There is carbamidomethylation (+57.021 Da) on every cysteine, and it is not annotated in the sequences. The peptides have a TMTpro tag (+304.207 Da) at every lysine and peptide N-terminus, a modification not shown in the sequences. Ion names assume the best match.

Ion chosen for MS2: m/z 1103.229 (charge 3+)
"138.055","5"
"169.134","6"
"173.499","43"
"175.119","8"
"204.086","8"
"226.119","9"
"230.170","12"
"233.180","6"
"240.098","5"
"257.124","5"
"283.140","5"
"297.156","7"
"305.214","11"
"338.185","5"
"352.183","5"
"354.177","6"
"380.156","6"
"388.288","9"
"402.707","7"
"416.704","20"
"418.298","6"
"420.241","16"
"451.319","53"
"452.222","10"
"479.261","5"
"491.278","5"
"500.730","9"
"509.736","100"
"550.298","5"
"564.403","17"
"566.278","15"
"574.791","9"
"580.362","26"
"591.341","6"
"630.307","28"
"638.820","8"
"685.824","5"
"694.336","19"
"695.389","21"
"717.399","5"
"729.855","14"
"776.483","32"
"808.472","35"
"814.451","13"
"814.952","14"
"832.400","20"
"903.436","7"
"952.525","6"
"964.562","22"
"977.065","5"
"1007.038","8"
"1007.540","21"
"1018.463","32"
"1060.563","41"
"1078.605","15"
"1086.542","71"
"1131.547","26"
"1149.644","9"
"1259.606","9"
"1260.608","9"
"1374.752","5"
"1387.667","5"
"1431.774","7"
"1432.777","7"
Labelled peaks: 451.32 -> y1 | 580.36 -> y2 | 695.39 -> y3 | 808.47 -> y4 | 964.56 -> y6 | 1078.61 -> y7 | 1149.64 -> y8 | 1374.75 -> y10 | 1431.77 -> y11 | 814.45 -> y13²⁺ | 420.24 -> b1 | 491.28 -> b2 | 832.40 -> b5-CH4SO | 903.44 -> b6-CH4SO | 1018.46 -> b7-CH4SO | 1131.55 -> b8-CH4SO | 1259.61 -> b9-CH4SO | 1387.67 -> b10-CH4SO | 283.14 -> internal GPQ | 297.16 -> internal PQA | 354.18 -> internal GPQA | 479.26 -> internal PVGPQ | 550.30 -> internal PVGPQA | 305.21 -> tag ion | 814.95 -> y13²⁺ 13C | 1260.61 -> b9-CH4SO 13C | 1432.78 -> y11 13C
Sequence: DAM(ox)EEADLQQASAPVGPQANGVLDEK [strong]
Modified residues: oxidation on M3; Formula: C127[13C]14H229N33[15N]4O51S; Calculated mass: 3306.6535 Da; Intensity explained: 40%; Bonds covered: 12 of 25; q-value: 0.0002; Measured neutral mass: 3306.665 Da; Residues the ladder does not order: M3-A13, P14-V15, P17-Q18, G21-V22

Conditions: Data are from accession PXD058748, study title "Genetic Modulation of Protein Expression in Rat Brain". The sample was taken from Rattus norvegicus. Recorded for this sample: material: whole brain. The sample was digested using trypsin. MS instrument: Orbitrap Fusion | fragmentation: HCD.